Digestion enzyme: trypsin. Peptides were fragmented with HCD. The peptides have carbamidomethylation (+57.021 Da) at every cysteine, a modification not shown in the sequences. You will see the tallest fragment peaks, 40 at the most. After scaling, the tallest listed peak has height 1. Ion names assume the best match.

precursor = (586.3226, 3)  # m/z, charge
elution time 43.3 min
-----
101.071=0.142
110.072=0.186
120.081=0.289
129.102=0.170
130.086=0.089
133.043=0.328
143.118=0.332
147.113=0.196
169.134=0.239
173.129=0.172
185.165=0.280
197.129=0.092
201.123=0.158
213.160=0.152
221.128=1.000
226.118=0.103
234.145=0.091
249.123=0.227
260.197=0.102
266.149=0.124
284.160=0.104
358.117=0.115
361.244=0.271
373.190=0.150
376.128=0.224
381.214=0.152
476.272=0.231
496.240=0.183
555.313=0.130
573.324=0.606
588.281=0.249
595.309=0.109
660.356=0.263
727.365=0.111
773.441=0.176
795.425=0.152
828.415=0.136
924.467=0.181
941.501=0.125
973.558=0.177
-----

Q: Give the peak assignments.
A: Q immonium 101.071, y1-18 129.102, y1-17 130.086, C(cam) immonium 133.043, y1 147.113, a2 185.165, b2 213.160, y2 260.197, PVS-18 internal 266.149, PVS internal 284.160, CSQ-18 internal 358.117, y3 361.244, b3 373.190, CSQ internal 376.128, y4 476.272, y5-18 555.313, y5 573.324, b5 588.281, y6 660.356, y7 773.441, y9 973.558

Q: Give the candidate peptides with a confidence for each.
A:
1. VLCSQPVSILSPN(+0.98)TLK (99%)

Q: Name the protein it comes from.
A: Acrosin-binding protein (ACRBP, Q8NEB7), residues 121 to 136.

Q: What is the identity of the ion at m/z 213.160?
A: m/z 213.160 corresponds to b2, i.e. the first 2 residues (VL), charge 1+.

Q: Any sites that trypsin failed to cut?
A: No missed cleavages.